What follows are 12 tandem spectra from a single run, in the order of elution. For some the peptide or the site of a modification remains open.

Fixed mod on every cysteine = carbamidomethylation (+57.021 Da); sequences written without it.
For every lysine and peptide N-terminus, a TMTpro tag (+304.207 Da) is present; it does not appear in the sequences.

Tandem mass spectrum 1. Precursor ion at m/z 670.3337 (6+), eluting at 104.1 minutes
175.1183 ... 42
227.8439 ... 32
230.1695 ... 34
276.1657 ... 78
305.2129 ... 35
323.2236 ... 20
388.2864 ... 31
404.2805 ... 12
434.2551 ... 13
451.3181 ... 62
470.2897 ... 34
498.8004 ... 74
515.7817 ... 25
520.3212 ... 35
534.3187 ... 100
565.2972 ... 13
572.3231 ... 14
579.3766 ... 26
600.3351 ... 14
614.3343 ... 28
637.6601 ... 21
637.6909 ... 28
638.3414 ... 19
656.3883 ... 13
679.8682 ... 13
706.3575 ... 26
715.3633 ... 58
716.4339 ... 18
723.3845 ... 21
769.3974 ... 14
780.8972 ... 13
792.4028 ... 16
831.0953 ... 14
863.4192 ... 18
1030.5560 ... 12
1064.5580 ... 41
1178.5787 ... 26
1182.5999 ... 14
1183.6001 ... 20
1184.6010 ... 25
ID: KSDGACDSPS[Phospho]SDKEN[Deamidated]SSQIAQDHQK
Chance of being right: 0.35
Close rivals: KSDGACDS[Phospho]PSSDKENSSQIAQDHQK at M+1 (confidence 0.35); KSDGACDSPSS[Phospho]DKENSSQIAQDHQK at M+1 (confidence 0.05); KSDGACDSPS[Phospho]SDKENSSQIAQDHQK at M+1 (confidence 0.05)
Peaks accounted for (best match):
mz,ion
305.2129,cleaved tag
451.3181,y1
470.2897,b3^2
498.8004,b4^2
515.7817,y6^2
534.3187,b5^2
572.3231,y7^2
579.3766,y2
614.3343,b6^2
679.8682,y9^2
706.3575,b8-H2O^2
715.3633,b8^2
716.4339,y3
723.3845,y10^2
780.8972,y11^2
792.4028,int. DKEN[Deamidated]
863.4192,y17^3
1030.5560,y6

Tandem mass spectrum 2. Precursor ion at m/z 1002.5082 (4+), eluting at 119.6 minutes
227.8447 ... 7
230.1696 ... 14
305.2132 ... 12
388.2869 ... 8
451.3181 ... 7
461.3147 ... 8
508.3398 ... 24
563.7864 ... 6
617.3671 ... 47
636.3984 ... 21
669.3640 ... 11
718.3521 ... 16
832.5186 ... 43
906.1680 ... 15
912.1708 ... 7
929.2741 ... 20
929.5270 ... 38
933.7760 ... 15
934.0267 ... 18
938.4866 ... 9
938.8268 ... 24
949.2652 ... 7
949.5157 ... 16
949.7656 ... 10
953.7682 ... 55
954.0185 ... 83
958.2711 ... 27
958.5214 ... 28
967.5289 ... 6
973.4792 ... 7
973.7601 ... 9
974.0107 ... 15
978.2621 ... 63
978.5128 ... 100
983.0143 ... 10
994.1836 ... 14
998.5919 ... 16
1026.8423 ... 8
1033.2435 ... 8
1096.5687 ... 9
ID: RSS[Phospho]PSARPPDVPGQQPQAAKS[Phospho]PS[Phospho]PVQGK
Chance of being right: 0.70
Close rivals: RS[Phospho]SPSARPPDVPGQQPQAAKS[Phospho]PS[Phospho]PVQGK (confidence 0.10)
Localization is not certain.
Peaks accounted for (best match):
mz,ion
305.2132,cleaved tag
451.3181,y1
461.3147,b1
508.3398,y2
563.7864,b7^2
617.3671,b3-H3PO4
636.3984,y3
669.3640,b10-H3PO4^2
718.3521,b10^2
832.5186,y5
998.5919,y7-H3PO4
1096.5687,y7

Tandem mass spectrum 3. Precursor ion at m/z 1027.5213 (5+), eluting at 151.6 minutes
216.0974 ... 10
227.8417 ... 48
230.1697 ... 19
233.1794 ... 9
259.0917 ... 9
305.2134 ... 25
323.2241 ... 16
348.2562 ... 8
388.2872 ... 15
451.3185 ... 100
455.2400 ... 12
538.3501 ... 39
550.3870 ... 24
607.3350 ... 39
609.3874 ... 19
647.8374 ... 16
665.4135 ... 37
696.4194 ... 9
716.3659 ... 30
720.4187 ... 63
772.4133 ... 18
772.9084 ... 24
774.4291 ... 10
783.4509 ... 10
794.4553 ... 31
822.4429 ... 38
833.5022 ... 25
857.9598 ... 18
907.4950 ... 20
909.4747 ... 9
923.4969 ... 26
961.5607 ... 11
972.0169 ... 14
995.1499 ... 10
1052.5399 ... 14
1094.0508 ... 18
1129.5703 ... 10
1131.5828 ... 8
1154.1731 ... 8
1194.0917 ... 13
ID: SGSALLQSQSSTEDPKDEPAELKPDSEDLS[Phospho]SQSSASK at M+1
Chance of being right: 0.20
Close rivals: SGSALLQSQSSTEDPKDEPAELKPDSEDLSS[Phospho]QSSASK at M+1 (confidence 0.15); SGSALLQS[Phospho]QSSTEDPKDEPAELKPDSEDLSSQSSASK at M+1 (confidence 0.15); SGSALLQSQSSTEDPKDEPAELKPDS[Phospho]EDLSSQSSASK at M+1 (confidence 0.10)
Localization is not certain.
Peaks accounted for (best match):
mz,ion
216.0974,int. GSA
305.2134,cleaved tag
451.3185,y1
538.3501,y2
607.3350,b4
609.3874,y3
696.4194,y4
720.4187,b5
774.4291,int. EDPK
783.4509,y5
833.5022,b6
961.5607,b7

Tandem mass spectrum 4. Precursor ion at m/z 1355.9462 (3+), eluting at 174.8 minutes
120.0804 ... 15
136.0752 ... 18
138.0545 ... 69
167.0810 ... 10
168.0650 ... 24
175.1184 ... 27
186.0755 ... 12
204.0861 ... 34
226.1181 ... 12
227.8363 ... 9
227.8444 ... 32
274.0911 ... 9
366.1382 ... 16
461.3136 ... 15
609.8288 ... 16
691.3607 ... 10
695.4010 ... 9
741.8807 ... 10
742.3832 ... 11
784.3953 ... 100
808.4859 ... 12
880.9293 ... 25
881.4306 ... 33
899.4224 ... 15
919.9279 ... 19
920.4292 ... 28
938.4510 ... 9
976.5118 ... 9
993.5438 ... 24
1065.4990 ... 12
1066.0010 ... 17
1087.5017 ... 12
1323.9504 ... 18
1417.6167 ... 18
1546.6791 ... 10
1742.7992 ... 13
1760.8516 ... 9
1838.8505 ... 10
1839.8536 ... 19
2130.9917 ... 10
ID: RPYTGNPQYTY[Phospho]NNWSPPVQSNETSN[Deamidated]GYFLER at M+1
Chance of being right: 0.90
Calculated monoisotopic mass: 4063.8339 Da
Peaks accounted for:
mz,ion
120.0804,imm. F
136.0752,imm. Y
175.1184,y1
226.1181,int. PQ
461.3136,b1
609.8288,b8^2
691.3607,b9^2
741.8807,b10^2
742.3832,b10^2 M+1
784.3953,y6
899.4224,y7
919.9279,y16^2
920.4292,y16^2 M+1
976.5118,b6-NH3
993.5438,b6
1087.5017,y9
1417.6167,y12
1838.8505,y16
1839.8536,y16 M+1

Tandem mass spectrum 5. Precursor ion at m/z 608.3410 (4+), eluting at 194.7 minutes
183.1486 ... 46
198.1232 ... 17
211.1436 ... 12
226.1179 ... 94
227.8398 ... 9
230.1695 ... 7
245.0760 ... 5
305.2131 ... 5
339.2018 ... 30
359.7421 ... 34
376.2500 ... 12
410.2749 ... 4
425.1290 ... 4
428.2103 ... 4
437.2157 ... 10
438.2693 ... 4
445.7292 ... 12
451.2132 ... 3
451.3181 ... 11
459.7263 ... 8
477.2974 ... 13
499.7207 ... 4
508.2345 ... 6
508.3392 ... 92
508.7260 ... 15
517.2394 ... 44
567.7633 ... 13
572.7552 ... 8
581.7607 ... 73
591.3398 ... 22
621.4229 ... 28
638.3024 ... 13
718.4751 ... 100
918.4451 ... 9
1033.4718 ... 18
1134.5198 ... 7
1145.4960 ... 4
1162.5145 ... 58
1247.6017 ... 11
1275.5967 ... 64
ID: ATNES[Dehydrated]EDEIPQLVPIGK
Chance of being right: 0.85
Calculated monoisotopic mass: 2429.3299 Da | Mass error: +2.1 ppm
Peaks accounted for:
mz,ion
183.1486,int. IP-CO
198.1232,int. PQ-CO
211.1436,int. IP
226.1179,int. PQ
245.0760,int. ED
305.2131,cleaved tag
339.2018,int. IPQ
359.7421,y4^2
376.2500,b1
438.2693,int. PQLV
451.3181,y1
477.2974,b2
508.3392,y2
591.3398,b3
621.4229,y3
718.4751,y4
918.4451,b6
1033.4718,b7
1134.5198,a8
1145.4960,b8-NH3
1162.5145,b8
1247.6017,a9
1275.5967,b9

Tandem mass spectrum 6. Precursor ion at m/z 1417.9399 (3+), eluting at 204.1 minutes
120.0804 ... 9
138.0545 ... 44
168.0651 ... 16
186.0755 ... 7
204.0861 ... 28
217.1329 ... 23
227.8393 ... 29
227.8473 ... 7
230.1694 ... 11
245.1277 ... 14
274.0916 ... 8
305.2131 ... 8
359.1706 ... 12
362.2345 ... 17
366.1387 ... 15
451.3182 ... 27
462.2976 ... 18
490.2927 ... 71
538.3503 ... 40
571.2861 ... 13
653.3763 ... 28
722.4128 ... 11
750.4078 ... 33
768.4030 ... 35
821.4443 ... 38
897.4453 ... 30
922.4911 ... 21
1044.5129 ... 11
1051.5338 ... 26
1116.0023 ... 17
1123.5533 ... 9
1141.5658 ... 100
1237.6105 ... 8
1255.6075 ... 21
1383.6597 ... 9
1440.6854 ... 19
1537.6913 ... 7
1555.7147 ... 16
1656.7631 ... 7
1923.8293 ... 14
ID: GQPYATEWS[Phospho]DDESGNPFGGSETN[Deamidated]GGANPFEDDSK
Chance of being right: 0.90
Calculated monoisotopic mass: 4250.7999 Da | Mass error: -0.5 ppm
Peaks accounted for:
mz,ion
120.0804,imm. F
217.1329,int. PF-CO
245.1277,int. PF
305.2131,cleaved tag
359.1706,int. NPF
362.2345,b1
451.3182,y1
462.2976,a2
490.2927,b2
538.3503,y2
571.2861,y7^2
653.3763,y3
722.4128,a4
750.4078,b4
768.4030,y4
821.4443,b5
897.4453,y5
922.4911,b6
1044.5129,y6
1051.5338,b7
1116.0023,y19^2
1123.5533,y7-H2O
1141.5658,y7
1237.6105,b8
1255.6075,y8
1383.6597,y10
1440.6854,y11
1537.6913,y12-H2O
1555.7147,y12
1656.7631,y13
1923.8293,b15-H3PO4

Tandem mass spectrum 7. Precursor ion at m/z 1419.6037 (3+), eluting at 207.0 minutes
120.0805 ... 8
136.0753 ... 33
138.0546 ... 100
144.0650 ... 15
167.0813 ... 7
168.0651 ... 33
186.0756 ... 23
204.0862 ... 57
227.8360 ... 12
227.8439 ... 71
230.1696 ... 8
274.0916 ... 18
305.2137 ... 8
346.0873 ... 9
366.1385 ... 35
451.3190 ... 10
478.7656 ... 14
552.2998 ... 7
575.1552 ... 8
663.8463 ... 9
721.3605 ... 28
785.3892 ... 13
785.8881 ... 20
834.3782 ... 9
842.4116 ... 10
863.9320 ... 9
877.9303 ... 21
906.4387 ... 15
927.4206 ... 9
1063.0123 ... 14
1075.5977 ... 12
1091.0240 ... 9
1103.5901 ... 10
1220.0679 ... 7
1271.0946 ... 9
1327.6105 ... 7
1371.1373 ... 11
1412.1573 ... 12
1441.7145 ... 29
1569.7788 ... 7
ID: GFGSFRFPSGN[Deamidated]QGGAGPS[Phospho]QGSGGGTGGSVYTEDNDDDLYG
Chance of being right: 0.25
Close rivals: GFGSFRFPSGNQGGAGPS[Phospho]Q[Deamidated]GSGGGTGGSVYTEDNDDDLYG (confidence 0.15); GFGSFRFPSGNQ[Deamidated]GGAGPS[Phospho]QGSGGGTGGSVYTEDNDDDLYG (confidence 0.10)
Peaks accounted for (best match):
mz,ion
120.0805,imm. F
136.0753,imm. Y
305.2137,cleaved tag
346.0873,int. DDD
478.7656,b6^2
552.2998,b7^2
663.8463,b10-H2O^2
721.3605,b11-H2O^2
785.3892,b12-H2O^2
785.8881,b12-NH3^2
842.4116,b14-H2O^2
877.9303,b15-H2O^2
906.4387,b16-H2O^2
1075.5977,a7
1091.0240,b20-H3PO4^2
1103.5901,b7
1220.0679,b24-H3PO4^2
1327.6105,b27-H3PO4^2
1371.1373,b28-H3PO4^2
1441.7145,b11-H2O
1569.7788,b12-H2O

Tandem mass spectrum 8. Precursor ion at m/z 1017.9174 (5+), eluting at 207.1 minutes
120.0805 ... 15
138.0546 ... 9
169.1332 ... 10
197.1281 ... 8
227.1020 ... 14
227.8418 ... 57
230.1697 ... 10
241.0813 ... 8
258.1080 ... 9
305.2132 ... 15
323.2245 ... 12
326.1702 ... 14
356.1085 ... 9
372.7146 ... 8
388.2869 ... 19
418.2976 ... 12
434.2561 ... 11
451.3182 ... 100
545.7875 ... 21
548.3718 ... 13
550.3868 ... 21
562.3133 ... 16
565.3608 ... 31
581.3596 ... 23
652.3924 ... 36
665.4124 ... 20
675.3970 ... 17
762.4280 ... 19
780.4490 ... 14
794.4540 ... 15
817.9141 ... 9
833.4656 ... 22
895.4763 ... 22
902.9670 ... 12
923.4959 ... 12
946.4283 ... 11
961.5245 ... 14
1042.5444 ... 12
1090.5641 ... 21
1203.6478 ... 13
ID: EQLSAQELM[Oxidation]ESGLQIQKS[Phospho]PEPEVLSTQEDLFDQSNK at M+1
Chance of being right: 0.55
Close rivals: EQLSAQELM[Oxidation]ESGLQIQKSPEPEVLS[Phospho]TQEDLFDQSNK at M+1 (confidence 0.15); EQLSAQELM[Oxidation]ES[Phospho]GLQIQKSPEPEVLSTQEDLFDQSNK at M+1 (confidence 0.15); EQLSAQELM[Oxidation]ESGLQIQKSPEPEVLST[Phospho]QEDLFDQSNK at M+1 (confidence 0.05)
Localization is not certain.
Peaks accounted for (best match):
mz,ion
120.0805,imm. F
227.1020,int. PE
258.1080,int. QE
305.2132,cleaved tag
326.1702,int. PEV
434.2561,b1
451.3182,y1
562.3133,b2
565.3608,y2
652.3924,y3
675.3970,b3
762.4280,b4
780.4490,y4
833.4656,b5
895.4763,y5
961.5245,b6
1042.5444,y6
1090.5641,b7
1203.6478,b8

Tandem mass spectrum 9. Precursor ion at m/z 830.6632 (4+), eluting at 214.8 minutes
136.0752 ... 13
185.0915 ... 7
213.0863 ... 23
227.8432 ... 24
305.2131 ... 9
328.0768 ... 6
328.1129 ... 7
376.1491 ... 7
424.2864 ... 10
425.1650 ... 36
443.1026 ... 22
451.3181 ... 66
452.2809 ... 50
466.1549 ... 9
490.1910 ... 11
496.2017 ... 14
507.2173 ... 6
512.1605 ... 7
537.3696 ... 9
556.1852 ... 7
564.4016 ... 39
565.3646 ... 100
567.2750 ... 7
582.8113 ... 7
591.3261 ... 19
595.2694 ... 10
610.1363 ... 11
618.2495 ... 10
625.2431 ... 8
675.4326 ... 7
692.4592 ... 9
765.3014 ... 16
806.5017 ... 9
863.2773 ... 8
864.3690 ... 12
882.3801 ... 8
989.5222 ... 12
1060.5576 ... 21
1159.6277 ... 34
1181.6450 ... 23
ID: FLPPDDAVPS[Phospho]DDDLGTVPDYNQLK
Chance of being right: 0.65
Close rivals: FLPPDDAVPSDDDLGT[Phospho]VPDYNQLK (confidence 0.25)
Localization is not certain.
Peaks accounted for (best match):
mz,ion
136.0752,imm. Y
185.0915,int. PD-CO
213.0863,int. PD
305.2131,cleaved tag
328.1129,int. PDD
376.1491,int. PDY
424.2864,a1
425.1650,int. PPDD
451.3181,y1
452.2809,b1
490.1910,int. PDYN
496.2017,int. PPDDA
537.3696,a2
564.4016,y2
565.3646,b2
582.8113,y7-NH3^2
591.3261,y7^2
595.2694,int. PPDDAV
610.1363,int. PS[Phospho]DDD
618.2495,int. PDYNQ
675.4326,y3-NH3
692.4592,y3
806.5017,y4
989.5222,b6
1060.5576,b7
1159.6277,b8
1181.6450,y7

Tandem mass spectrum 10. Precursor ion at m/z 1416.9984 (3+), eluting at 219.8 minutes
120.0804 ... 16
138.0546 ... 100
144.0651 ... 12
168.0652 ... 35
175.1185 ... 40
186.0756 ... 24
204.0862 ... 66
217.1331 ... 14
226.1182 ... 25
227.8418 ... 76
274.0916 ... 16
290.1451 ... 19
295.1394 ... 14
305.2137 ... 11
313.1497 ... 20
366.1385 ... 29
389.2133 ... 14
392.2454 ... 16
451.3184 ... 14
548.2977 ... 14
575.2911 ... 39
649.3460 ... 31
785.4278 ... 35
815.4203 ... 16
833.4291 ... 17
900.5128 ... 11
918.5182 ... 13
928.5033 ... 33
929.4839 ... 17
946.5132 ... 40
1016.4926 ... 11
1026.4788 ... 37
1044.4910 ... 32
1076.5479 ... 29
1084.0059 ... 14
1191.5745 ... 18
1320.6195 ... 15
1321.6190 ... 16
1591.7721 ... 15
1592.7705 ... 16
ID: SSS[Phospho]TPSIPQSLAEN[Deamidated]GLEPFSQDGTLEDFGSPIWVDR
Chance of being right: 0.55
Close rivals: SSS[Phospho]TPSIPQSLAENGLEPFSQ[Deamidated]DGTLEDFGSPIWVDR (confidence 0.20)
Peaks accounted for (best match):
mz,ion
120.0804,imm. F
175.1185,y1
226.1182,int. PQ
290.1451,y2
295.1394,int. PQS-H2O
305.2137,cleaved tag
313.1497,int. PQS
389.2133,y3
392.2454,b1
548.2977,b3-H3PO4
575.2911,y4
649.3460,b4-H3PO4
785.4278,y6
833.4291,b6-H3PO4
929.4839,y8
946.5132,b7-H3PO4
1016.4926,a7
1026.4788,b7-H2O
1044.4910,b7
1076.5479,y9
1191.5745,y10
1320.6195,y11
1321.6190,y11 M+1
1591.7721,y14
1592.7705,y14 M+1

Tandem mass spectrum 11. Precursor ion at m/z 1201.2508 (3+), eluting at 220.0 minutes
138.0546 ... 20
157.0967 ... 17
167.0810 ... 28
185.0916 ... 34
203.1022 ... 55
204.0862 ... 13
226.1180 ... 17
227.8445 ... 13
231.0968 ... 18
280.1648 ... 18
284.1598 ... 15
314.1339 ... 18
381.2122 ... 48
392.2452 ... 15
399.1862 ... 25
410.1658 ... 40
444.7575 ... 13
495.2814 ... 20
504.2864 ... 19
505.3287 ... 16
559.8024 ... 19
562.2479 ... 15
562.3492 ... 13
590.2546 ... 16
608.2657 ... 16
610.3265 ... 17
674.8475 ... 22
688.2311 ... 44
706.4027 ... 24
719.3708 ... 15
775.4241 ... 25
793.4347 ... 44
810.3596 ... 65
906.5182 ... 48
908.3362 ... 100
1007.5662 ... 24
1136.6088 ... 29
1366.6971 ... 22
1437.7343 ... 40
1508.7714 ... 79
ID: SLGGSSLTETEAAPSLTLPSVDYIPQDS[Phospho]PTPS
Chance of being right: 0.80
Close rivals: SLGGSSLTETEAAPSLTLPSVDYIPQDSPT[Phospho]PS (confidence 0.10)
Localization is not certain.
Peaks accounted for (best match):
mz,ion
185.0916,y2-H2O
203.1022,y2
226.1180,int. PQ
231.0968,int. TE
284.1598,int. PSV
392.2452,b1
399.1862,int. PSVD
505.3287,b2
562.2479,int. PSVDY
562.3492,b3
706.4027,b5
775.4241,b6-H2O
793.4347,b6
810.3596,y8-H3PO4
906.5182,b7
908.3362,y8
1007.5662,b8
1136.6088,b9
1366.6971,b11
1437.7343,b12
1508.7714,b13

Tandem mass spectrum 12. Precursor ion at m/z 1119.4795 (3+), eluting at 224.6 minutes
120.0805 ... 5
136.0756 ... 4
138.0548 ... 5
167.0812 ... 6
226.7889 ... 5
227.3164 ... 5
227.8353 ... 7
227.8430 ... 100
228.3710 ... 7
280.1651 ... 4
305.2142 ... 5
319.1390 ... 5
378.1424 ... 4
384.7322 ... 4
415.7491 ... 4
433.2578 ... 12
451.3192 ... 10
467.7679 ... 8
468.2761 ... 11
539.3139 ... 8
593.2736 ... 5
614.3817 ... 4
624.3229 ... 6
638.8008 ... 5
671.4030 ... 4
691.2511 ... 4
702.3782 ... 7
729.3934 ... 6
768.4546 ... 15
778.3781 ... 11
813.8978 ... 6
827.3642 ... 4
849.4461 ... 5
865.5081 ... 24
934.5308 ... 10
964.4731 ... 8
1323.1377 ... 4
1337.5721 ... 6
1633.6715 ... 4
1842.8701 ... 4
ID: YAYFNGCSS[Phospho]PTAPLS[Phospho]PM[Oxidation]S[Phospho]PPGYK
Chance of being right: 0.60
Close rivals: YAYFNGCSSPT[Phospho]APLS[Phospho]PM[Oxidation]S[Phospho]PPGYK (confidence 0.20); YAYFNGCS[Phospho]SPTAPLS[Phospho]PM[Oxidation]S[Phospho]PPGYK (confidence 0.15)
Localization is not certain.
Peaks accounted for (best match):
mz,ion
120.0805,imm. F
136.0756,imm. Y
305.2142,cleaved tag
319.1390,int. FNG
378.1424,int. PLS[Phospho]
384.7322,y4^2
433.2578,y5^2
451.3192,y1
467.7679,y6-H3PO4^2
468.2761,b1
539.3139,b2
614.3817,y2
638.8008,y8^2
671.4030,y3
702.3782,b3
768.4546,y4
778.3781,y11-H3PO4^2
813.8978,y12-H3PO4^2
827.3642,y11^2
849.4461,b4
865.5081,y5
934.5308,y6-H3PO4

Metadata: The sample was prepared from Homo sapiens. Protein cleavage by trypsin. Fragmented using HCD.